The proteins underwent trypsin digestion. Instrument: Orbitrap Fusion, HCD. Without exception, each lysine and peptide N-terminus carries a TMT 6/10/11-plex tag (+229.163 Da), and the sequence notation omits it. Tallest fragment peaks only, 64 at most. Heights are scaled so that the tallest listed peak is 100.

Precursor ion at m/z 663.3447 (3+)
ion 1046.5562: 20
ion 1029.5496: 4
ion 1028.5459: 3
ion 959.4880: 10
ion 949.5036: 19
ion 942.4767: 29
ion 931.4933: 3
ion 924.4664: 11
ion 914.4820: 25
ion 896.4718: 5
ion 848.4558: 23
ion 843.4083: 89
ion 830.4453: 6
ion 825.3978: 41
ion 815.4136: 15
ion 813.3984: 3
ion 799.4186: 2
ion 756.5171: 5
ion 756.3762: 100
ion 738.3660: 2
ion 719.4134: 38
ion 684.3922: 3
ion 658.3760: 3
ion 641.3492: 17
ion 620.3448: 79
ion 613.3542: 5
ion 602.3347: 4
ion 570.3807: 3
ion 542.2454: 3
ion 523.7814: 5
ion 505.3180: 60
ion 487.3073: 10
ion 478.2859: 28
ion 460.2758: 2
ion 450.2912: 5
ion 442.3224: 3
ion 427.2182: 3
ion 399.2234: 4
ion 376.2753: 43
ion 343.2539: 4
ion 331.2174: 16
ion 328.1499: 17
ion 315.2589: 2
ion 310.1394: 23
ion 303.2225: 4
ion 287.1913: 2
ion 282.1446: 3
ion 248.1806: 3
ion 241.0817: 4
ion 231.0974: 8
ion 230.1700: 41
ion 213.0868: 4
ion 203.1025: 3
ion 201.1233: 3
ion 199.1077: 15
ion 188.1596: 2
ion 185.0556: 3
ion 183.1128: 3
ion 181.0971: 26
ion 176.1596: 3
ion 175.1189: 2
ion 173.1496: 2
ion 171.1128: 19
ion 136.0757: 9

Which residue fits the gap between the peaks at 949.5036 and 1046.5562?
The interval measures 97.0526 and matches proline (P), residue mass 97.0528.

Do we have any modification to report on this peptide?
The answer is no.

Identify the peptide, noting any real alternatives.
{"TFYDSVPTEVDEK": 0.99}

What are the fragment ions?
y1	376.2753
y2	505.3180
y3	620.3448
y4	719.4134
y5	848.4558
y6	949.5036
y7	1046.5562
y7^2	523.7814
b1	331.2174
b2	478.2859
b3	641.3492
b4	756.3762
b5	843.4083
b6	942.4767
y2-18	487.3073
y3-18	602.3347
y5-18	830.4453
y6-18	931.4933
y7-18	1028.5459
b2-18	460.2758
b4-18	738.3660
b5-18	825.3978
b6-18	924.4664
a1	303.2225
a2	450.2912
a3	613.3542
a5	815.4136
a6	914.4820
internal PT-28	171.1128
internal PT-18	181.0971
internal PT	199.1077
internal TE-28	203.1025
internal TE-18	213.0868
internal TE	231.0974
internal PTE-18	310.1394
internal PTE	328.1499
internal VPTE	427.2182
internal PTEVD	542.2454
Y immonium	136.0757
intact tag	230.1700
y7-18 M+1	1029.5496